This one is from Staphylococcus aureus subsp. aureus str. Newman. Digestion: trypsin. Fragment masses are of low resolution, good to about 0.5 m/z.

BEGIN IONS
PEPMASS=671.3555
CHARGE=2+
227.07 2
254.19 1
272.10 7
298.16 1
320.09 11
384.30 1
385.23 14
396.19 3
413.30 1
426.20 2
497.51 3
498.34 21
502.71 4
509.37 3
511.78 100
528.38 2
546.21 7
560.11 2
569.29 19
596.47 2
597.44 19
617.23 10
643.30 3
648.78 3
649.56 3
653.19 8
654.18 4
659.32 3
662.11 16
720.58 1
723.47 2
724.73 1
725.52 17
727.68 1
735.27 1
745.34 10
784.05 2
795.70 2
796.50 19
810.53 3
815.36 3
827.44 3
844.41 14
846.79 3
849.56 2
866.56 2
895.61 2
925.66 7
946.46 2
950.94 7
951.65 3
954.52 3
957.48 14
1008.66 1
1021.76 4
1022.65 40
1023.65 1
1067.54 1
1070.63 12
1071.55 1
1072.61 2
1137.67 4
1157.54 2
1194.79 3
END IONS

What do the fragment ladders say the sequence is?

The precursor ion (m/z 671.3555, charge 2+) has a neutral mass of 1340.696 Da.

y ions: C-terminus first, starting mass water plus a proton (19.018):
y2 272.10: +253.08 = maybe P + R; order not shown
y3 385.23: +113.13 = L/I
y4 498.34: +113.11 = L/I
y5 597.44: +99.10 = V
y6 725.52: +128.08 = K/Q
y7 796.50: +70.98 = A
y8 925.66: +129.16 = E
y9 1022.65: +96.99 = P
y10 1137.67: +115.02 = D
y11 1194.79: +57.12 = G
Last y ion to whole peptide (MH+): 146.91 = F

Starting from a proton (1.007), the b series reads from the N-terminus:
b(n) 320.09: +319.08 = maybe R + Y; order not shown
b(n) 546.21: +226.12 = maybe E + P, or L/I + L/I; order not shown
b(n) 617.23: +71.02 = A
b(n) 745.34: +128.11 = K/Q
b(n) 844.41: +99.07 = V
b(n) 957.48: +113.07 = L/I
b(n) 1070.63: +113.15 = L/I
b(n) 1157.54: +86.91 = S
Gap between the last b ion and the whole peptide (MH+, less water): 166.15 = an unassigned stretch

Together the steps give FGDPEA(K/Q)VLLS{166.15}, with each open stretch written as its mass. L stands for leucine or isoleucine, which have the same mass.

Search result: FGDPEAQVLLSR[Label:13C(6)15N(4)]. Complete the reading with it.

- R[Label:13C(6)15N(4)]: calculated 166.109, observed 166.15
Whole peptide: calculated 1340.696 Da, measured 1340.696.

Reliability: 99%
Peak identities: y_2 at 272.10, y_3 at 385.23, y_4 at 498.34, y_5 at 597.44, y_6 at 725.52, y_7 at 796.50, y_8 at 925.66, y_9 at 1022.65, y_9 2+ at 511.78, y_10 at 1137.67, y_10 2+ at 569.29, y_11 at 1194.79, b_3 at 320.09, b_5 at 546.21, b_6 at 617.23, b_7 at 745.34, b_8 at 844.41, b_9 at 957.48, b_10 at 1070.63, b_11 at 1157.54, b_8-NH3 at 827.44, y_9 M+1 at 1023.65, b_10 M+1 at 1071.55